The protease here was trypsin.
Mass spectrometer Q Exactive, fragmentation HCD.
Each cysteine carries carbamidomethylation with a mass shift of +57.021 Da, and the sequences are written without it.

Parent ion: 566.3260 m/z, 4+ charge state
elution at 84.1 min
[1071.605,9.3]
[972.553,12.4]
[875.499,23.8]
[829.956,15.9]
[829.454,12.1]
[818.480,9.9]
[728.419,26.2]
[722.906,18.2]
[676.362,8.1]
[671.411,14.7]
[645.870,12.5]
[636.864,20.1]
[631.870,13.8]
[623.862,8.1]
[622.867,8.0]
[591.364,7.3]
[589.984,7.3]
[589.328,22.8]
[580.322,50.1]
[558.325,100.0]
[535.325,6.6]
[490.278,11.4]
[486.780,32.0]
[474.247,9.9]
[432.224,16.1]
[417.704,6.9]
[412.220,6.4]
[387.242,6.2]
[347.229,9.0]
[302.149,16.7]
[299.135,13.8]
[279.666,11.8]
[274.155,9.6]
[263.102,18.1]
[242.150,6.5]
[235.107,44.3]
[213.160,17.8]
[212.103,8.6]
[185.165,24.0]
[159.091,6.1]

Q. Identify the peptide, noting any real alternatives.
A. VILHQHPPGPTIPGFLPNSLK (almost certain, 99%)

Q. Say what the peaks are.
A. 347.229: y3, 558.325: y5, 279.666: y5 2+, 671.411: y6, 818.480: y7, 875.499: y8, 972.553: y9, 486.780: y9 2+, 213.160: b2, 591.364: b5, 728.419: b6, 490.278: b9 2+, 589.328: b11 2+, 645.870: b12 2+, 722.906: b14 2+, 580.322: b11-H2O 2+, 636.864: b12-H2O 2+, 185.165: a2, 212.103: int PN, 299.135: int PNS, 302.149: int PGF, 412.220: int LPNS